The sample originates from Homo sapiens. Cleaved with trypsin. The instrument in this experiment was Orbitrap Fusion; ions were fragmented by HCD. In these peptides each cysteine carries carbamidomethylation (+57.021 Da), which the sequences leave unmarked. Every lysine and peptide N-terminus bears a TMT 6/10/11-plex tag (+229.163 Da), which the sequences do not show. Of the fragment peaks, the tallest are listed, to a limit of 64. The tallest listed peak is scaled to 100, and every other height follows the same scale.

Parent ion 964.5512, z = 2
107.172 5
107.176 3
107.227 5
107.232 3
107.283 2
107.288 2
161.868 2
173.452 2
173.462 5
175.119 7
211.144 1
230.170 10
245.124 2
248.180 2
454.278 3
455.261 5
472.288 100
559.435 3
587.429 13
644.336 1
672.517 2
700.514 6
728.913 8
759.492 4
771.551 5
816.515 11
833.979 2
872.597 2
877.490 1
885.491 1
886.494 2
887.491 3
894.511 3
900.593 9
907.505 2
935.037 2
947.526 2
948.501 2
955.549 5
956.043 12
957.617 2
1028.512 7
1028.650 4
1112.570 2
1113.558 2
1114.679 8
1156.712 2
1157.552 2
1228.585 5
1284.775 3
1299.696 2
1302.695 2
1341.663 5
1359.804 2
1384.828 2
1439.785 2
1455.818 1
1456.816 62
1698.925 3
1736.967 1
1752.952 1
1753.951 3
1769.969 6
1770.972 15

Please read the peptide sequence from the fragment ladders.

A neutral mass of 1927.088 Da follows from the precursor at m/z 964.5512 with charge 2+.

y series (read from the C-terminus; start 19.018, water plus a proton):
y1 175.119: +156.101 = R
y(n) 472.288: +297.169 = a stretch that the mass alone does not identify
y(n) 644.336: +172.048 = a gap that may be D + G (this step gives no order)
y(n) 1028.512: +384.176 = a stretch that the mass alone does not identify
y(n) 1157.552: +129.040 = E
y(n) 1228.585: +71.033 = A
y(n) 1341.663: +113.078 = L/I
The last y ion falls 586.43 short of MH+, which corresponds to K(+229.16) with the terminal +229.16

b series read N-terminus first; origin at a proton (1.007):
b1 587.429: +586.422 = K(+229.16) with the terminal +229.16
b2 700.514: +113.085 = L/I
b3 771.551: +71.037 = A
b4 900.593: +129.042 = E
b5 957.617: +57.024 = G
b6 1028.650: +71.033 = A
b7 1156.712: +128.062 = Q
b8 1284.775: +128.063 = Q
b10 1456.816: +172.041 = a gap that may be D + G (this step gives no order)

Result: KLAEGAQQ<gap 172.041><gap 297.169>R, incomplete where a mass is shown. Mass does not tell L from I, so L stands for either.

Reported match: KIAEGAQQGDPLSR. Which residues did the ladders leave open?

172.041 = GD (calculated 172.048)
297.169 = PLS (calculated 297.169)
The whole peptide comes to 1927.089 Da, against 1927.088 measured.

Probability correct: 99%
Explained peaks: [(175.119, "y1"), (211.144, "internal-PL"), (230.170, "intact tag"), (245.124, "y2-NH3"), (454.278, "y4-H2O"), (455.261, "y4-NH3"), (472.288, "y4"), (559.435, "a1"), (587.429, "b1"), (644.336, "y6"), (672.517, "a2"), (700.514, "b2"), (728.913, "b10++"), (771.551, "b3"), (833.979, "b12++"), (872.597, "a4"), (877.490, "b13++"), (900.593, "b4"), (955.549, "prec-H2O++"), (956.043, "prec-NH3++"), (957.617, "b5"), (1028.512, "y10"), (1028.650, "b6"), (1156.712, "b7"), (1157.552, "y11"), (1228.585, "y12"), (1284.775, "b8"), (1341.663, "y13"), (1439.785, "b10-NH3"), (1456.816, "b10"), (1736.967, "b13-NH3")]